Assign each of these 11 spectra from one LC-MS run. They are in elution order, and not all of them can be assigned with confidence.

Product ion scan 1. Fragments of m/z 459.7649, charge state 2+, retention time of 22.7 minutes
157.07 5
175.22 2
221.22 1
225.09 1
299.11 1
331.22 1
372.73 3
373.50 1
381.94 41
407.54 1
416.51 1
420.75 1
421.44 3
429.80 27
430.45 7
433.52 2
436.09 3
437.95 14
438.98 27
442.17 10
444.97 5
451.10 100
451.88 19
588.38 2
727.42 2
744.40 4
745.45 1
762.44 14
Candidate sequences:
  RSSLGSRR | 65%
  SSGSIRRR | 5%
Another sequence also explains some of the peaks.
Explained peaks, assuming the first:
- y1 +R, 175.22
- y7, 762.44
- y7++, 381.94
- y1-H2O, 157.07
- parent-H2O++, 451.10

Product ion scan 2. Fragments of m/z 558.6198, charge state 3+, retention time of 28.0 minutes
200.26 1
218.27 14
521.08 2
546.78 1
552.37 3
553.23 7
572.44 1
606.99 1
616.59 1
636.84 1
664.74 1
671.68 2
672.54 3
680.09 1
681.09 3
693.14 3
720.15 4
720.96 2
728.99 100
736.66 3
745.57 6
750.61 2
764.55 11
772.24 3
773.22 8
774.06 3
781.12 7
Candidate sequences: not identified

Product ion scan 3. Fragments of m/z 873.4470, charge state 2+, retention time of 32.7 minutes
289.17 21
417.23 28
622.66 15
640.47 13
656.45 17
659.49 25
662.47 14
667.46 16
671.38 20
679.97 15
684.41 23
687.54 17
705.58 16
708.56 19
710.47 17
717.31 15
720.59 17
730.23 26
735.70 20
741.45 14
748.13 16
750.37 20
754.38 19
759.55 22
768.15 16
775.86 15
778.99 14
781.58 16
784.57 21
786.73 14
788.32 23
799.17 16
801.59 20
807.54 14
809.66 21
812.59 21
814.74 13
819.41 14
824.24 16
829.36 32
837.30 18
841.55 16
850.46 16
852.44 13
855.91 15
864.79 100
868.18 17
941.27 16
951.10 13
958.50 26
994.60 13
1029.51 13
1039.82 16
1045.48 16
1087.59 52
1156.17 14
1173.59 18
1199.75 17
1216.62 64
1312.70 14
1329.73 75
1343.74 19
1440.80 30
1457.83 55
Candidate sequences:
  C[+57.0215]KQLEEEQQGLQKK | 99%
Formula: C72H124N22O26S; Monoisotopic mass: 1744.8778 Da; Mass error: +1.0 ppm
Explained peaks:
- y7, 829.36
- y8 +E, 958.50
- y9 +E, 1087.59
- y10 +E, 1216.62
- y11 +L, 1329.73
- y12 +Q, 1457.83
- b2 +C[+57.0215]K, 289.17
- b3 +Q, 417.23
- b5 +LE, 659.49
- b6 +E, 788.32
- b8 +EQ, 1045.48
- b9 +Q, 1173.59
- b11 +GL, 1343.74
- y6-NH3, 684.41
- y11-NH3, 1312.70
- y12-NH3, 1440.80
- parent-H2O++, 864.79

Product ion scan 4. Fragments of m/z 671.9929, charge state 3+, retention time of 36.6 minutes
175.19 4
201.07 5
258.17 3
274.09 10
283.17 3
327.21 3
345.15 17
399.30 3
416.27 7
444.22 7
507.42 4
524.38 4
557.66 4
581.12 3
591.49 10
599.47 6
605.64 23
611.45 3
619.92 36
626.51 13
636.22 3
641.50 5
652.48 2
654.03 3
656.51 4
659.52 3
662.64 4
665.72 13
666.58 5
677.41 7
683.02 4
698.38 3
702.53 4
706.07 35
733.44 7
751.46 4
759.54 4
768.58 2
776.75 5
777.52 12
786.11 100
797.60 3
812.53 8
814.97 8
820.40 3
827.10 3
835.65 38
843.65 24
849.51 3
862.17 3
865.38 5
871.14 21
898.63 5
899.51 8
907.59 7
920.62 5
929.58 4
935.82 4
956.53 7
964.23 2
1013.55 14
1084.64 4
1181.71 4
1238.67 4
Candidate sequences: no reliable match

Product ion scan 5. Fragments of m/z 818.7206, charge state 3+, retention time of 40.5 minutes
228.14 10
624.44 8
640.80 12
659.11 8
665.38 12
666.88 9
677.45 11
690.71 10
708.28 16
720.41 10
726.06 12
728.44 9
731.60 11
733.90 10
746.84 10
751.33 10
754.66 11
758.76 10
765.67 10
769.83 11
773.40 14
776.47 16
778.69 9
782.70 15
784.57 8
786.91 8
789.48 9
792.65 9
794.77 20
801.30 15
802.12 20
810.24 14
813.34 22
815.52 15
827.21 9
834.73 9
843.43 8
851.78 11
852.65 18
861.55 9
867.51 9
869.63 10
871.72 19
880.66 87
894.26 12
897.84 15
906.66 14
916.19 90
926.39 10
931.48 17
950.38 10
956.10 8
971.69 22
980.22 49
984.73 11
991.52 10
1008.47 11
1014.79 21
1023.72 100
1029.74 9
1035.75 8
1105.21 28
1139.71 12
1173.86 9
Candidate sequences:
  SSAYSQAGTGESRPQTPLSEASSR | 90%
Formula: C99H160N32O41; Monoisotopic mass: 2453.1419 Da; Mass error: -0.8 ppm
Explained peaks:
- y13++, 708.28
- y15++ +GE, 801.30
- y16++ +T, 851.78
- y17++ +G, 880.66
- y18++ +A, 916.19
- y19++ +Q, 980.22
- y20++ +S, 1023.72
- y21++ +Y, 1105.21
- b6, 624.44
- b14++, 690.71
- b3-H2O, 228.14

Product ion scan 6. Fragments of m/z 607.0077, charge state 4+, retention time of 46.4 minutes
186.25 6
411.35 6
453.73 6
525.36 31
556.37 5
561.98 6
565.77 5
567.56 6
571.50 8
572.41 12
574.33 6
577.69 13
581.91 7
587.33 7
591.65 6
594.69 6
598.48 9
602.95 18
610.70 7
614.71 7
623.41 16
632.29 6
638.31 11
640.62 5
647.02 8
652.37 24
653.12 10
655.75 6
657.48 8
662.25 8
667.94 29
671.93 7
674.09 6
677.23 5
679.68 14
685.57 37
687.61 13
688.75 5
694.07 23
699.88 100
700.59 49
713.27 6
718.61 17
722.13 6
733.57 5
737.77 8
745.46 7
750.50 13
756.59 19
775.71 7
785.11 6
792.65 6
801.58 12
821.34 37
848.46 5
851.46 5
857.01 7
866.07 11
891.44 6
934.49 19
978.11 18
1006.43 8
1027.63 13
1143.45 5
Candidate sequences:
  GTNVVSHEGQSWHDYC[+57.0215]FNC[+57.0215]K | 98%
Formula: C103H145N31O34S2; Monoisotopic mass: 2424.0012 Da; Mass error: +0.2 ppm
Explained peaks:
- y6, 891.44
- y7 +D, 1006.43
- y8 +H, 1143.45
- y8++, 572.41
- y12++, 801.58
- y13++ +E, 866.07
- y13+++, 577.69
- y14++ +H, 934.49
- y14+++, 623.41
- y15++ +S, 978.11
- y15+++, 652.37
- y16++ +V, 1027.63
- y16+++, 685.57
- y17+++ +V, 718.61
- y18+++ +N, 756.59
- y10-H2O++, 699.88

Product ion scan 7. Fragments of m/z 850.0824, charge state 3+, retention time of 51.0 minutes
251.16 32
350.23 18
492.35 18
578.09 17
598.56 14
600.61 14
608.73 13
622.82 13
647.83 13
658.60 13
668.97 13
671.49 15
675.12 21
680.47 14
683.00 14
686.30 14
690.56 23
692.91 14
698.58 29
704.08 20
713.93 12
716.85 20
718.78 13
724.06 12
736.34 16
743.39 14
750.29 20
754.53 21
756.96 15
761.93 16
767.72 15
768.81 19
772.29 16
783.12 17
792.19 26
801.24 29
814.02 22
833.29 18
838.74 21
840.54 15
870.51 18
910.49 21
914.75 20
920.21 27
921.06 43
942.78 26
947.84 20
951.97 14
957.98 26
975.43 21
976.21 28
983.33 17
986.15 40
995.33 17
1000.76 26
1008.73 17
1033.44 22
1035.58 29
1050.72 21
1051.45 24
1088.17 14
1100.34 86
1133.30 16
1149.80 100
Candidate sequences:
  LHVVEKFLADGGSPDTC[+57.0215]DEFRR | 90%
Formula: C110H170N32O36S; Monoisotopic mass: 2547.2176 Da; Mass error: +3.0 ppm
Explained peaks:
- y7, 983.33
- y7++, 492.35
- y17++, 986.15
- y18++ +E, 1050.72
- y19++ +V, 1100.34
- y20++ +V, 1149.80
- b2 +LH, 251.16
- b3 +V, 350.23
- y14++ or b21+++, 792.19

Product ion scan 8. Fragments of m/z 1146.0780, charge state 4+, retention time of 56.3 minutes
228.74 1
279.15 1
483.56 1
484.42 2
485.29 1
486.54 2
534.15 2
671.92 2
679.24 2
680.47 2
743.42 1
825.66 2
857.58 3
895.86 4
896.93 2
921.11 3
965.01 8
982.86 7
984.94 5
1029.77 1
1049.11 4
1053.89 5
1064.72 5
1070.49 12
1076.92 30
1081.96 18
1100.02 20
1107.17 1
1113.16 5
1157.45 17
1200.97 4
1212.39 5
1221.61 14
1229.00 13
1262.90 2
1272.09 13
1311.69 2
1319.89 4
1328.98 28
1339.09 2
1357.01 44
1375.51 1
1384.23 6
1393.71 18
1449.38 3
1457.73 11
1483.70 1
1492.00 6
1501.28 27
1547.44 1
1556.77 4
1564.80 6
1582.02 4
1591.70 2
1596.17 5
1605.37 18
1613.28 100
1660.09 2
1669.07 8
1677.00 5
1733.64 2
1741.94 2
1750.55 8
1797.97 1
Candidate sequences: none found

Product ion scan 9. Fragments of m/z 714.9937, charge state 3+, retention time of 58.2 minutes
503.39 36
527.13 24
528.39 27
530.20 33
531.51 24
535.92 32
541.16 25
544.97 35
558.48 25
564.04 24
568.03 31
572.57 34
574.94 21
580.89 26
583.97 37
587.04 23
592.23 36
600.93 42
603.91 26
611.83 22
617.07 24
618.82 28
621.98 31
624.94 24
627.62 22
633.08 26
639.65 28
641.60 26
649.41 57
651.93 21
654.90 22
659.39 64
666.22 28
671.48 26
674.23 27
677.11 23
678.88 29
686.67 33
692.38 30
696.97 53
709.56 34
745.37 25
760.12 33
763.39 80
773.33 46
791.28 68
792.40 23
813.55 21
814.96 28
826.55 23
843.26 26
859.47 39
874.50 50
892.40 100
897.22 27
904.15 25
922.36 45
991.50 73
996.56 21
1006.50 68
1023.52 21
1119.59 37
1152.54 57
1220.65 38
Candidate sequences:
  EKGDDFVMTEVENGGMLGSK | 99%
Formula: C89H143N23O34S2; Monoisotopic mass: 2141.9609 Da; Mass error: -0.8 ppm
Explained peaks:
- y6, 592.23
- y7 +G, 649.41
- y8 +N, 763.39
- y9 +E, 892.40
- y10 +V, 991.50
- y13++ +MTE, 677.11
- b6, 692.38
- b7 +V, 791.28
- b8 +M, 922.36
- b9 +T, 1023.52
- b10 +E, 1152.54
- y8-H2O, 745.37
- b5-H2O, 527.13
- b6-H2O, 674.23
- b7 iso1, 792.40

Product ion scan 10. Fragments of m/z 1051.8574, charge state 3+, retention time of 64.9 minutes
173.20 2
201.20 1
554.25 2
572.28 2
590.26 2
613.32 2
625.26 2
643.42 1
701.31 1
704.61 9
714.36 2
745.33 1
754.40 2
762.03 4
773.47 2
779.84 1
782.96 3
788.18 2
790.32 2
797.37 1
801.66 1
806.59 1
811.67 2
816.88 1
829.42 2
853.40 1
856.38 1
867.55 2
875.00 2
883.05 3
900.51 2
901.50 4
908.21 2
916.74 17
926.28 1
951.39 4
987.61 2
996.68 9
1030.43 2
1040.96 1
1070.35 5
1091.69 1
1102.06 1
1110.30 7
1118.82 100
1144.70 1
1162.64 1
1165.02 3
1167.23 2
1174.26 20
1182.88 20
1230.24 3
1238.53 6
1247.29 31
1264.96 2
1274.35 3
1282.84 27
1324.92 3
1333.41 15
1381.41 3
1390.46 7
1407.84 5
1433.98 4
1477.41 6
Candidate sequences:
  SLSSNTAEQPFC[+57.0215]PLVDNWRPLQPLNNR | 99%
Formula: C137H213N41O43S; Monoisotopic mass: 3152.5462 Da; Mass error: +1.3 ppm
Explained peaks:
- y8, 951.39
- y11 +NWR, 1407.84
- y11++, 704.61
- y12++ +D, 762.03
- y15++ +PLV, 916.74
- y16++ +C[+57.0215], 996.68
- y17++ +F, 1070.35
- y18++ +P, 1118.82
- y19++ +Q, 1182.88
- y20++ +E, 1247.29
- y21++ +A, 1282.84
- y22++ +T, 1333.41
- y23++ +N, 1390.46
- y24++ +S, 1433.98
- y25++ +S, 1477.41
- y23-H2O++, 1381.41
- b6-H2O, 572.28
- b8-NH3, 773.47
- b9-NH3, 901.50

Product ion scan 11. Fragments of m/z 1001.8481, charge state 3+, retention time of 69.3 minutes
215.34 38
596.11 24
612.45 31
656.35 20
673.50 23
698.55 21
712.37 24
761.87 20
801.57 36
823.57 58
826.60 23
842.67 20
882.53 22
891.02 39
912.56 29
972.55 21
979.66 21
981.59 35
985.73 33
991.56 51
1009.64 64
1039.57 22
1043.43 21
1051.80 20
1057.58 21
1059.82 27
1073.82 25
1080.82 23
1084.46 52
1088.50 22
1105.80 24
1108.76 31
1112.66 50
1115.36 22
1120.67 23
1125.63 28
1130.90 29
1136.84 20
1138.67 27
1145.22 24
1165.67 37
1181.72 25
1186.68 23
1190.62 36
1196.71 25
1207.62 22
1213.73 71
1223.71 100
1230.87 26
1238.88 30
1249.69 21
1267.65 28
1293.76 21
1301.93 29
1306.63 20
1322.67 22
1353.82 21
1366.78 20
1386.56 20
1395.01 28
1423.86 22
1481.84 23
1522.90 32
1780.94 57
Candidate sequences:
  KMVQWKPWEPLVEEPPADQWKWPV | 99%
Formula: C145H207N33O35S; Monoisotopic mass: 3002.5153 Da; Mass error: +2.4 ppm
Explained peaks:
- y2 +PV, 215.34
- y10, 1223.71
- y10++, 612.45
- y12 +EE, 1481.84
- b5, 673.50
- b6 +K, 801.57
- b9 +PWE, 1213.73
- b11 +PL, 1423.86
- b11++, 712.37
- b12 +V, 1522.90
- b12++, 761.87
- b13++ +E, 826.60
- b14 +E, 1780.94
- b14++, 891.02
- b19++, 1145.22
- b9-NH3, 1196.71

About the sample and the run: Taxonomy: Pogona vitticeps. Digestion enzyme: trypsin. Instrument of acquisition: Orbitrap Fusion Lumos. Expect fragment mass errors of up to 0.5 m/z.